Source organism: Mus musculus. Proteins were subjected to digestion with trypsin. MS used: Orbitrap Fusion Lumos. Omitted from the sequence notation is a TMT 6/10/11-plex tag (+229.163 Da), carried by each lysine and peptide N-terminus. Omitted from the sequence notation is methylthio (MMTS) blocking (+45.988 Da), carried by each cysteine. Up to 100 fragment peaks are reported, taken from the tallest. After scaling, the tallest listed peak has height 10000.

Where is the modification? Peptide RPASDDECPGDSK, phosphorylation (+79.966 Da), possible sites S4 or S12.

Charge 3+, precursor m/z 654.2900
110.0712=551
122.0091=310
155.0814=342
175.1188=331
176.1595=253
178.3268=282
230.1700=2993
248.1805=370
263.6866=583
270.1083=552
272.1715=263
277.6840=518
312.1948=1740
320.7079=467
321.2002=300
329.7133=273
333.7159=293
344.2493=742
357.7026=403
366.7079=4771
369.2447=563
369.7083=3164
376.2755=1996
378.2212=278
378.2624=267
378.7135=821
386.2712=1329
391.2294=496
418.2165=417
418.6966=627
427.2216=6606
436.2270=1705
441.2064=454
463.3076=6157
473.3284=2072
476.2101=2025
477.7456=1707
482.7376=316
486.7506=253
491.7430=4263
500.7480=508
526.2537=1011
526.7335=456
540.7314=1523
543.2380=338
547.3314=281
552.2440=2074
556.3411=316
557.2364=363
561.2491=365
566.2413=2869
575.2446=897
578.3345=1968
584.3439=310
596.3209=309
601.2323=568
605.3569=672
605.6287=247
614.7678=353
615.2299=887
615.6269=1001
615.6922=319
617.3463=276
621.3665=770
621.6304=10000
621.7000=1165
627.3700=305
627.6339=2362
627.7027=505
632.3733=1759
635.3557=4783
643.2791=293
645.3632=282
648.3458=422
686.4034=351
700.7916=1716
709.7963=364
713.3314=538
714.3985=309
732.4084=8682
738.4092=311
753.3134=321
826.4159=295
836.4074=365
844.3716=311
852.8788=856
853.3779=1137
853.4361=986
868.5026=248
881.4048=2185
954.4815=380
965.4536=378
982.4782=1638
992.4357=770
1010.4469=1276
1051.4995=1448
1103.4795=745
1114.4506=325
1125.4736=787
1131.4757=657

When tested against y2 at 463.3076, y4 at 635.3557 and y5 at 732.4084, the placement at S4 holds and the placement at S12 does not. The modified residue is S4: RPAS(ph)DDECPGDSK.

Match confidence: 0.99
Identified fragments: {"precursor-98^3": 621.6304, "y5": 732.4084, "b6-98^2": 427.2216, "y2": 463.3076, "y4": 635.3557, "y5^2": 366.7079, "b7-98^2": 491.7430, "b5-98^2": 369.7083, "intact tag": 230.1700, "b8-98^2": 566.2413, "y6": 881.4048, "b6^2": 476.2101, "y1": 376.2755, "y3": 578.3345, "b4-98^2": 312.1948, "b11-98^2": 700.7916, "b7-98": 982.4782, "b7^2": 540.7314, "b1": 386.2712, "y7": 1010.4469, "b6-98": 853.4361, "b8^2": 615.2299, "y8": 1125.4736, "y7-18": 992.4357, "b8-98": 1131.4757, "b5^2": 418.6966, "internal PGD": 270.1083, "b3^2": 277.6840, "y6^2": 441.2064, "y5-18^2": 357.7026, "b9-98^2": 614.7678, "internal PG": 155.0814, "b5-98": 738.4092, "y5-18": 714.3985, "b10-98^2": 643.2791, "y4-18": 617.3463}